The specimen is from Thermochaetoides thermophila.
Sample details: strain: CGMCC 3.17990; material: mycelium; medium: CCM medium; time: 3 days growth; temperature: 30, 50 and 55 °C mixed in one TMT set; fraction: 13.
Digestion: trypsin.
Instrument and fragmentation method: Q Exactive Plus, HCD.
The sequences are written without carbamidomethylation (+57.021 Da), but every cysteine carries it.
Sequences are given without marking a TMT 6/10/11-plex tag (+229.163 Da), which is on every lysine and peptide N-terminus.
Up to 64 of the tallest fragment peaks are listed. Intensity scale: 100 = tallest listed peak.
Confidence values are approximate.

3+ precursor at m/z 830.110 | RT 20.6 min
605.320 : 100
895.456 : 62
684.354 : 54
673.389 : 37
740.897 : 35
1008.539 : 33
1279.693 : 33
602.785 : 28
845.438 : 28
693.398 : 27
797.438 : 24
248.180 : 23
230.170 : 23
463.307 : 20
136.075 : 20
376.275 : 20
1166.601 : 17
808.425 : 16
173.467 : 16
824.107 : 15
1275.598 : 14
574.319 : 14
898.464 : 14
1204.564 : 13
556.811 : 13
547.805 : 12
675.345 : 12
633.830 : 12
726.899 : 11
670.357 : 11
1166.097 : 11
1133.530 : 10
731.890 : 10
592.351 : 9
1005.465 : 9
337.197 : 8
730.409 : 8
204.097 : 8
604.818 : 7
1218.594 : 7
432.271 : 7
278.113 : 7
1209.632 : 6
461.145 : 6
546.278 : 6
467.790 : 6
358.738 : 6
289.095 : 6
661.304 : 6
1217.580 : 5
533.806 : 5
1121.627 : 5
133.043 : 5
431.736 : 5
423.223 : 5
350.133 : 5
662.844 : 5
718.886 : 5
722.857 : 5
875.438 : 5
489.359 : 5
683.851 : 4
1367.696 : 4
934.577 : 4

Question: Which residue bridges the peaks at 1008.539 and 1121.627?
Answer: Gap: 113.088 | Match: leucine or isoleucine (L/I) | Residue mass: 113.084

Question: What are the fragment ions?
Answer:
133.043 C(cam) immonium
230.170 cleaved tag
358.738 b2²⁺
376.275 y1
432.271 b3²⁺
463.307 y2
467.790 b4²⁺
547.805 b5²⁺
592.351 y3
605.320 b6²⁺
633.830 b7²⁺
675.345 b8-H2O²⁺
684.354 b8²⁺
693.398 y4
731.890 b9-H2O²⁺
740.897 b9²⁺
797.438 b10²⁺
808.425 y5
824.107 p-H2O³⁺
895.456 y6
898.464 b12²⁺
934.577 b4
1008.539 y7
1121.627 y8
1209.632 b6
1279.693 y10
1367.696 b8

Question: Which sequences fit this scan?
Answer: KEFACN[Deamidated]GTIISDTESK
Reliability: 99%

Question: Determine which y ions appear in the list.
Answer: y1, y2, y3, y4, y5, y6, y7, y8 and y10.

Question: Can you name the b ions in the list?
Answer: b2, b3, b4, b5, b6, b7, b8, b9, b10 and b12.

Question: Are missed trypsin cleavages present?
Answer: The missed-cleavage count is 1, with no cut after K1.